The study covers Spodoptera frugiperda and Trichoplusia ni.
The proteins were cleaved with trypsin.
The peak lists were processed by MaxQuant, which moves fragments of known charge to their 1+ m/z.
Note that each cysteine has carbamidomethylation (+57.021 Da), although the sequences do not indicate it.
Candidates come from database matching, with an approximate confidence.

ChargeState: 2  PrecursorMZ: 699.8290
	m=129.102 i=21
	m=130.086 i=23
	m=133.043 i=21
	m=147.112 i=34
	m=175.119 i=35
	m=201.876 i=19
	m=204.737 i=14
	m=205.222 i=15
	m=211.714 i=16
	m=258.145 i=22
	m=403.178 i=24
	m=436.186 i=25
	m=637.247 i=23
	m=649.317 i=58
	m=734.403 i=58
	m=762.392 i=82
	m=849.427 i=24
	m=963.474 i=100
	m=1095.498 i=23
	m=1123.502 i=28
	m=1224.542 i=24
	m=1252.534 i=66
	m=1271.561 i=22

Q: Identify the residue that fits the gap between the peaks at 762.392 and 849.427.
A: Difference 87.035, in line with serine (S) (residue mass 87.032).

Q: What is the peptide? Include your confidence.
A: MRDVFLSNCEK
Estimated confidence: very strong

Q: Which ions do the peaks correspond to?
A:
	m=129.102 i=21 y1-H2O
	m=130.086 i=23 y1-NH3
	m=133.043 i=21 immonium C(cam)
	m=147.112 i=34 y1
	m=175.119 i=35 ?
	m=201.876 i=19 ?
	m=204.737 i=14 ?
	m=205.222 i=15 ?
	m=211.714 i=16 ?
	m=258.145 i=22 y2-H2O
	m=403.178 i=24 b3
	m=436.186 i=25 y3
	m=637.247 i=23 ?
	m=649.317 i=58 b5
	m=734.403 i=58 a6
	m=762.392 i=82 b6
	m=849.427 i=24 b7
	m=963.474 i=100 b8
	m=1095.498 i=23 ?
	m=1123.502 i=28 b9
	m=1224.542 i=24 a10
	m=1252.534 i=66 b10
	m=1271.561 i=22 ?